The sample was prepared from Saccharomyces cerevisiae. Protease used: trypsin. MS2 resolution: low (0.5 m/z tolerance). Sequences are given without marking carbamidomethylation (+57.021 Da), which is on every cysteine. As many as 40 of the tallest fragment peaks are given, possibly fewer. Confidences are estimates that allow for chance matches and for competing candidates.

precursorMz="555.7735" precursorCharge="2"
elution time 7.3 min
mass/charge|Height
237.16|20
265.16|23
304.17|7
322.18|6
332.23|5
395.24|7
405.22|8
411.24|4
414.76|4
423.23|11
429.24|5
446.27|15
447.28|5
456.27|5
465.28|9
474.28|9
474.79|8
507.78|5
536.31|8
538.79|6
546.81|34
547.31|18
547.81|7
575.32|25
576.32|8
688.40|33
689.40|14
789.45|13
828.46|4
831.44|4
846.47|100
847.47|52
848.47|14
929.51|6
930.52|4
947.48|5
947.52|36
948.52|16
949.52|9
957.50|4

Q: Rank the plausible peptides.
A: YTGTLENGQK
Reliability: confident

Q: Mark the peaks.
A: 332.23 y3, 446.27 y4, 575.32 y5, 688.40 y6, 789.45 y7, 846.47 y8, 947.52 y9, 474.28 y9 2+, 265.16 b2, 322.18 b3, 423.23 b4, 536.31 b5, 429.24 y4-NH3, 828.46 y8-H2O, 414.76 y8-H2O 2+, 929.51 y9-H2O, 465.28 y9-H2O 2+, 304.17 b3-H2O, 405.22 b4-H2O, 237.16 a2, 546.81 parent-H2O 2+, 447.28 y4 13C, 576.32 y5 13C, 689.40 y6 13C, 847.47 y8 13C, 948.52 y9 13C

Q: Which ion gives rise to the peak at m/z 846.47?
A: You are looking at y8 at m/z 846.47, which corresponds to the last 8 residues (GTLENGQK), charge 1+.

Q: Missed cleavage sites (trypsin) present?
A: Zero missed sites.

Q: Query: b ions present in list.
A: b2, b3, b4 and b5.